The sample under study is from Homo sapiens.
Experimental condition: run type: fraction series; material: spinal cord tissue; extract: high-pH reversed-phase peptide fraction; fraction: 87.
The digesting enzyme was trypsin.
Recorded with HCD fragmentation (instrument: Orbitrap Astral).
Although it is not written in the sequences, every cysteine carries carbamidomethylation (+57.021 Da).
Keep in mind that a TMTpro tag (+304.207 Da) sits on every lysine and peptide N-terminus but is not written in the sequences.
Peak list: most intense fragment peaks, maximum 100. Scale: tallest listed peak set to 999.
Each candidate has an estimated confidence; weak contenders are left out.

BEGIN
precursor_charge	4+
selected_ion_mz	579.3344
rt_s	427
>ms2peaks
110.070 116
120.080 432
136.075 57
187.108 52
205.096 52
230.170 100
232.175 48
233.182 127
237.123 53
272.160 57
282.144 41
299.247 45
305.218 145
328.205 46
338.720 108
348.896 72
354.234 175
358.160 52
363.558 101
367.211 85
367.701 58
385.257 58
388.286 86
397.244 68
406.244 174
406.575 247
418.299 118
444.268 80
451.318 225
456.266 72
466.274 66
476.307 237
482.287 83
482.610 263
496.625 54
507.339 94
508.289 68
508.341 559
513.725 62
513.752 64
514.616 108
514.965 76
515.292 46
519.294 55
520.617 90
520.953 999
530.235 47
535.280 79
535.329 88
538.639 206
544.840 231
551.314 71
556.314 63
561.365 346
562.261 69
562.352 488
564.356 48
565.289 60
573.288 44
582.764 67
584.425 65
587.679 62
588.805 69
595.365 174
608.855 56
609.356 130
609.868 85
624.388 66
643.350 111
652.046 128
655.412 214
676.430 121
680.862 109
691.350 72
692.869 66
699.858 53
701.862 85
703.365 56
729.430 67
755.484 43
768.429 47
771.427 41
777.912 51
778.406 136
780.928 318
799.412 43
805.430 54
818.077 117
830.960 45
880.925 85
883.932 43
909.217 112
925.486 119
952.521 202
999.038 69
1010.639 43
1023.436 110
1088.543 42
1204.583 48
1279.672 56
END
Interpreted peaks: 451.32 y1, 508.34 y2, 655.41 y3, 328.21 y3++, 476.31 b3++, 544.84 b4++, 363.56 b4+++, 609.36 b5++, 406.58 b5+++, 444.27 b6+++, 482.61 b7+++, 780.93 b8++, 520.95 b8+++, 358.16 internal ELD, 110.07 H immonium, 120.08 F immonium
Suggested sequence: KVDHELDDVFGK
Posterior probability: 99%
Mods: only the fixed ones
Molecular formula: C86[13C]21H171N19[15N]6O30
Monoisotopic mass: 2313.3150 Da
Share of listed intensity explained: 37%
Bonds covered: 9 of 11
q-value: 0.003
Source protein: Cytochrome P450 4V2 (CYP4V2, Q6ZWL3)
Species: Homo sapiens
Stretches of unproven order: K1-D3